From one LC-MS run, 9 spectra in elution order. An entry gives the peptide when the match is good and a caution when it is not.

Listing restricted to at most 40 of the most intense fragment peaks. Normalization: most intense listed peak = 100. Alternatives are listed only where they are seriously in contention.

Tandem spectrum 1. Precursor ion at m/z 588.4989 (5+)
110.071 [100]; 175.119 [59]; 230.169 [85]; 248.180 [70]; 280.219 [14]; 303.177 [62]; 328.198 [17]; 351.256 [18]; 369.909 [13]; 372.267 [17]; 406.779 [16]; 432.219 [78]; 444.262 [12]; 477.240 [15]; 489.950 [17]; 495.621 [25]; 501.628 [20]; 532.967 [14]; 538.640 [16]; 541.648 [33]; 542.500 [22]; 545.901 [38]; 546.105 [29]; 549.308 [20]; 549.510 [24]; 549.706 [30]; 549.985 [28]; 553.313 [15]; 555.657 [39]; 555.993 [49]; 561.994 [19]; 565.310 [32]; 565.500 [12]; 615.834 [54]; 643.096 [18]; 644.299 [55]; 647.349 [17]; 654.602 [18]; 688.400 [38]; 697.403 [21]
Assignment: [TMT6plex]-K[TMT6plex]RS[Phospho]VSHGSNHT[Phospho]QK[TMT6plex]PDEQR
Confidence in the match: speculative, 35%
Competing matches: [TMT6plex]-K[TMT6plex]RS[Phospho]VSHGS[Phospho]NHTQK[TMT6plex]PDEQR, speculative, 20%; [TMT6plex]-K[TMT6plex]RS[Phospho]VS[Phospho]HGSNHTQK[TMT6plex]PDEQR, speculative, 15%; [TMT6plex]-K[TMT6plex]RSVS[Phospho]HGSNHT[Phospho]QK[TMT6plex]PDEQR, speculative, 10%; anything else, speculative, 20%
Peak assignments for the leading candidate:
ion	m/z
y1	175.119
y2	303.177
y3	432.219
y5	644.299
y7++	565.310
b2++	372.267
b3-H3PO4++	406.779
b9-H3PO4++	697.403
Imm-H	110.071
tag ion	230.169

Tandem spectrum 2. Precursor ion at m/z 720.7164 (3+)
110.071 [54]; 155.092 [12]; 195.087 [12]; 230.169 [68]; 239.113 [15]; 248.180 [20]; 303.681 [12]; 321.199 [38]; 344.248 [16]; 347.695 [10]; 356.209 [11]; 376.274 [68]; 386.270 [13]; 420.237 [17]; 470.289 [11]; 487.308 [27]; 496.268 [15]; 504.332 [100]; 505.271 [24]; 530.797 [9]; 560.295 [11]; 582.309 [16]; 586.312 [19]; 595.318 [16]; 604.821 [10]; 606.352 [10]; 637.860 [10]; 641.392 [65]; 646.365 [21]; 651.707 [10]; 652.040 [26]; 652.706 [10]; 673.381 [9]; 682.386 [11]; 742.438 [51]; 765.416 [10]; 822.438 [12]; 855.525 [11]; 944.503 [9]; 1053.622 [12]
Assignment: [TMT6plex]-RTHSAGTS[Phospho]PTITHQK[TMT6plex]
Confidence in the match: fair, 80%
Competing matches: [TMT6plex]-RTHSAGT[Phospho]SPTITHQK[TMT6plex], speculative, 20%
Peak assignments for the leading candidate:
ion	m/z
y1	376.274
y2	504.332
y3	641.392
y3++	321.199
y4	742.438
y5	855.525
y7	1053.622
b1	386.270
b4++	356.209
b6++	420.237
y2-NH3	487.308
b2-NH3	470.289
b4-NH3++	347.695
b5-NH3	765.416
b6-NH3	822.438
b8-H3PO4++	505.271
int(TH)	239.113
Imm-H	110.071
tag ion	230.169

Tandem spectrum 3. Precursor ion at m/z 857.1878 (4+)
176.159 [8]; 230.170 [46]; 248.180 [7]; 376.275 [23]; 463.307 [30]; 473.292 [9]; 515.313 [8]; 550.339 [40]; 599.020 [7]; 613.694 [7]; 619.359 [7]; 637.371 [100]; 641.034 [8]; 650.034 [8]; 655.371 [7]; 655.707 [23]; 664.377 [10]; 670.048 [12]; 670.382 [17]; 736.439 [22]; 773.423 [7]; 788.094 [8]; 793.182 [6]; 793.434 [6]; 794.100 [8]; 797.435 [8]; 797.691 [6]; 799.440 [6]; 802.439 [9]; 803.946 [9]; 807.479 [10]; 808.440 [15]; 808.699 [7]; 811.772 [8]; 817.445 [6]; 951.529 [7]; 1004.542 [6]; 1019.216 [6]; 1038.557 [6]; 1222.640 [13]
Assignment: [TMT6plex]-ERPVQS[Phospho]LK[TMT6plex]TSRDTS[Phospho]PSSGSAVSSSK[TMT6plex]
Confidence in the match: speculative, 20%
Competing matches: [TMT6plex]-ERPVQSLK[TMT6plex]TS[Phospho]RDTS[Phospho]PSSGSAVSSSK[TMT6plex], speculative, 20%; [TMT6plex]-ERPVQSLK[TMT6plex]T[Phospho]SRDTS[Phospho]PSSGSAVSSSK[TMT6plex], speculative, 10%; [TMT6plex]-ERPVQSLK[TMT6plex]TSRDT[Phospho]S[Phospho]PSSGSAVSSSK[TMT6plex], speculative, 10%; anything else, tentative, 40%
Peak assignments for the leading candidate:
ion	m/z
y1	376.275
y2	463.307
y3	550.339
y4	637.371
y5	736.439
y6	807.479
y8	951.529
y9	1038.557
y11	1222.640
b2	515.313
y4-H2O	619.359
tag ion	230.170

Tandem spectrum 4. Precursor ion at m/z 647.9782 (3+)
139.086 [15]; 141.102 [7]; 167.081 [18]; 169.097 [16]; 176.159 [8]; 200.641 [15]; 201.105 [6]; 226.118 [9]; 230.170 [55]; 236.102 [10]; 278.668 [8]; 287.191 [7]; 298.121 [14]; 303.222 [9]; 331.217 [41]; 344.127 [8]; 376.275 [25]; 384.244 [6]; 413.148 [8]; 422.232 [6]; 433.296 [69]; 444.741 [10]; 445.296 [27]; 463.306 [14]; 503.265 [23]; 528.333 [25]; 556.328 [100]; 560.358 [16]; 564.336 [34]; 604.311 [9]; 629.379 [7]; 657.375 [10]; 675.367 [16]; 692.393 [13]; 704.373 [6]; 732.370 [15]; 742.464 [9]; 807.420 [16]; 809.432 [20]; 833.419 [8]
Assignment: [TMT6plex]-TPQPSS[Phospho]PMDQMGK[TMT6plex]
Confidence in the match: fair, 75%
Competing matches: [TMT6plex]-TPQPS[Phospho]SPMDQMGK[TMT6plex], speculative, 20%
Peak assignments for the leading candidate:
ion	m/z
y1	376.275
y2	433.296
y3	564.336
y4	692.393
y5	807.420
b1	331.217
b3	556.328
y4-NH3	675.367
b6-H3PO4	809.432
a1	303.222
a3	528.333
int(PQ)	226.118
int(PMD)	344.127
tag ion	230.170

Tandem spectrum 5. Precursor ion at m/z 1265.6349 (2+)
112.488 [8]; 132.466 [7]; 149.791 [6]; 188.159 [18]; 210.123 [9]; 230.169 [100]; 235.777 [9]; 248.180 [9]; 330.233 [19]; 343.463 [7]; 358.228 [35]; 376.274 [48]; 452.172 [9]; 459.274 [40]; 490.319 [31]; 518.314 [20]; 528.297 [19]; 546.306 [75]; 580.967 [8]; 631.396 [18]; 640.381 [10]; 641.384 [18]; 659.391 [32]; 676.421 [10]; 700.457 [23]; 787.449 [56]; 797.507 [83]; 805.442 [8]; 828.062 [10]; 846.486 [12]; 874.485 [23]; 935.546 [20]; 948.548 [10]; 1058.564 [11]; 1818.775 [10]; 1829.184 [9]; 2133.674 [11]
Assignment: [TMT6plex]-QTSIQSPSSYGNSS[Phospho]PPLNK[TMT6plex]
Confidence in the match: tentative, 60%
Competing matches: [TMT6plex]-QTSIQSPSSY[Phospho]GNSSPPLNK[TMT6plex], speculative, 15%; [TMT6plex]-QTSIQSPSS[Phospho]YGNSSPPLNK[TMT6plex], speculative, 10%; [TMT6plex]-QTSIQSPSSYGNS[Phospho]SPPLNK[TMT6plex], speculative, 10%
Peak assignments for the leading candidate:
ion	m/z
y1	376.274
y2	490.319
y4	700.457
y5	797.507
b1	358.228
b2	459.274
b3	546.306
b4	659.391
b5	787.449
b6	874.485
b8	1058.564
b3-H2O	528.297
b4-H2O	641.384
a1	330.233
a3	518.314
a4	631.396
a6	846.486
tag ion	230.169

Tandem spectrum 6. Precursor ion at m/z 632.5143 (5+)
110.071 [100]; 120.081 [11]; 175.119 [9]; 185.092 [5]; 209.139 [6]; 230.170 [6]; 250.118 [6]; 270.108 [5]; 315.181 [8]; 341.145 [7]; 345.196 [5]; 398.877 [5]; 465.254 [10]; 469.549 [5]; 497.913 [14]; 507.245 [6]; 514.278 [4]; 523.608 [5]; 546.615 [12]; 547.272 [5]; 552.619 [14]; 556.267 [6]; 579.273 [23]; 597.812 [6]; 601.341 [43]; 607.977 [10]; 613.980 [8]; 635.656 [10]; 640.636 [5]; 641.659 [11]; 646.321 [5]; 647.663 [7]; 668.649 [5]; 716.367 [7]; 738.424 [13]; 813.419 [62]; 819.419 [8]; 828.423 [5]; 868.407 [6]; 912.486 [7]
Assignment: [TMT6plex]-DAGRPGERGS[Phospho]GGLFSPSTAHVPDGALGQR
Confidence in the match: tentative, 60%
Competing matches: [TMT6plex]-DAGRPGERGSGGLFS[Phospho]PSTAHVPDGALGQR, speculative, 25%; anything else, speculative, 15%
Peak assignments for the leading candidate:
ion	m/z
y1	175.119
y6	601.341
y7	716.367
y8	813.419
y16+++	547.272
b1	345.196
b4++	315.181
b12+++	469.549
b13+++	507.245
b14+++	556.267
y13-NH3++	646.321
b10-H3PO4++	597.812
b15-H3PO4++	828.423
b15-H2O++	868.407
int(SP)	185.092
int(PDG)	270.108
int(PDGA)	341.145
Imm-H	110.071
Imm-F	120.081
tag ion	230.170

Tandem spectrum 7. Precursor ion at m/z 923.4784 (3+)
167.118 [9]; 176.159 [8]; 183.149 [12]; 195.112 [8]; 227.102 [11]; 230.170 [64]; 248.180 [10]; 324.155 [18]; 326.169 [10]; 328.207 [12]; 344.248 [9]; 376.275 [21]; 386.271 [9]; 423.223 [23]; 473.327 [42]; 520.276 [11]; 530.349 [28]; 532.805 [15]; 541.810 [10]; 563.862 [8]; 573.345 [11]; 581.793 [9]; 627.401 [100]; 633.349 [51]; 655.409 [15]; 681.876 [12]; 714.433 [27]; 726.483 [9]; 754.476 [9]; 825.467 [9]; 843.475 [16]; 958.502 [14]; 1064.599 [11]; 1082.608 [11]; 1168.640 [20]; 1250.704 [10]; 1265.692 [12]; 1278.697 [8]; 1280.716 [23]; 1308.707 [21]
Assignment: [TMT6plex]-RLSS[Phospho]VSGPSPEPPPLDESPGPK[TMT6plex]
Confidence in the match: tentative, 55%
Competing matches: [TMT6plex]-RLS[Phospho]SVSGPSPEPPPLDESPGPK[TMT6plex], speculative, 30%; [TMT6plex]-RLSSVSGPS[Phospho]PEPPPLDESPGPK[TMT6plex], speculative, 10%
Peak assignments for the leading candidate:
ion	m/z
y1	376.275
y2	473.327
y3	530.349
y4	627.401
y5	714.433
y6	843.475
y7	958.502
y9	1168.640
y10	1265.692
y10++	633.349
y11++	681.876
b1	386.271
y6-H2O	825.467
b4-H3PO4	655.409
b4-H3PO4++	328.207
b5-H3PO4	754.476
b9-H3PO4	1082.608
b9-H3PO4++	541.810
b9-H2O++	581.793
b11-H3PO4	1308.707
int(PP-CO)	167.118
int(PP)	195.112
int(PE)	227.102
int(PEP)	324.155
int(PLD)	326.169
int(PPLD)	423.223
int(PPPLD)	520.276
tag ion	230.170

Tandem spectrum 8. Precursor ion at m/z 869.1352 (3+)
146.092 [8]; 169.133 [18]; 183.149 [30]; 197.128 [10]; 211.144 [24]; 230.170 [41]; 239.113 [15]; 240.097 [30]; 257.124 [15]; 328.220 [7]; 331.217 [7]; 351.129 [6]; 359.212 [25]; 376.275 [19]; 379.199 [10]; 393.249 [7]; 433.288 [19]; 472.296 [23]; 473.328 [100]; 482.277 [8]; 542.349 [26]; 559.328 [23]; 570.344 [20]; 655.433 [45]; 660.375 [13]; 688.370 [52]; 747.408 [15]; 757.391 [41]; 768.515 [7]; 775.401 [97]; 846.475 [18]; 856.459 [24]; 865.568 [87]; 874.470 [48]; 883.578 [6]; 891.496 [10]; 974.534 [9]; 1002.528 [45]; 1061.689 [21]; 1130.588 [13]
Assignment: [TMT6plex]-ELSESVQQQSTPVPLIS[Phospho]PK[TMT6plex]
Confidence in the match: firm, 99%
Competing matches: none
Precursor mass error: +0.8 ppm | Intensity explained: 89%
Peak assignments:
ion	m/z
y1	376.275
y2	473.328
y6++	482.277
b1	359.212
b2	472.296
b3	559.328
b4	688.370
b5	775.401
b6	874.470
b7	1002.528
b8	1130.588
y3-H3PO4	542.349
y4-H3PO4	655.433
y4-H3PO4++	328.220
y5-H3PO4	768.515
y6-H3PO4	865.568
y6-H3PO4++	433.288
y8-H3PO4	1061.689
b5-H2O	757.391
b6-H2O	856.459
a1	331.217
a4	660.375
a5	747.408
a6	846.475
a7	974.534
int(PV-CO)	169.133
int(PL-CO)	183.149
int(PV)	197.128
int(PL)	211.144
int(QQ)	257.124
tag ion	230.170

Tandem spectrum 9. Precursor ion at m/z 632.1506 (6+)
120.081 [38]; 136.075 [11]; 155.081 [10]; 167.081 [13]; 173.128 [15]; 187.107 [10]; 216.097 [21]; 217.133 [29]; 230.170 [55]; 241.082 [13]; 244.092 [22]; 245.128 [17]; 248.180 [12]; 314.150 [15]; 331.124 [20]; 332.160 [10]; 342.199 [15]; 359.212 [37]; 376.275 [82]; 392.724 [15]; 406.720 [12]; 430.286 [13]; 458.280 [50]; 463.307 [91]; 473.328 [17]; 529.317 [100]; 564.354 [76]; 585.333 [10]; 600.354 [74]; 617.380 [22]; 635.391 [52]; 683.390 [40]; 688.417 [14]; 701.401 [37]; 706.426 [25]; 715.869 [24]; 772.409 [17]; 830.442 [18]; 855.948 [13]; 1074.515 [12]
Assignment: [TMT6plex]-EVAATEEDVTRLPS[Phospho]PTSPFSSLSQDQAATSK[TMT6plex]
Confidence in the match: speculative, 30%
Competing matches: [TMT6plex]-EVAATEEDVTRLPSPTS[Phospho]PFSSLSQDQAATSK[TMT6plex], speculative, 30%; [TMT6plex]-EVAATEEDVTRLPSPTSPFSSLS[Phospho]QDQAATSK[TMT6plex], speculative, 10%; [TMT6plex]-EVAATEEDVTRLPSPTSPFSS[Phospho]LSQDQAATSK[TMT6plex], speculative, 5%; anything else, speculative, 25%
Peak assignments for the leading candidate:
ion	m/z
y1	376.275
y2	463.307
y3	564.354
y4	635.391
y5	706.426
b1	359.212
b2	458.280
b3	529.317
b4	600.354
b5	701.401
b6	830.442
b8	1074.515
b11++	715.869
b12++	772.409
y4-H2O	617.380
y5-H2O	688.417
b5-H2O	683.390
a2	430.286
int(SQ)	216.097
int(PF-CO)	217.133
int(QD)	244.092
int(PF)	245.128
int(SPF-H2O)	314.150
int(SQD)	331.124
int(SPF)	332.160
Imm-F	120.081
tag ion	230.170

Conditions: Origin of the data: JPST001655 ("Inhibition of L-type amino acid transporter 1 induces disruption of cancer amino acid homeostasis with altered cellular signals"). The sample was obtained from Homo sapiens. Sample conditions: material: biliary tract cancer cells; strain: KKU-213; time: 30 min; extract: Fe(III)-IMAC phosphopeptide enrichment. Cleavage enzyme: trypsin. The data come from Q Exactive.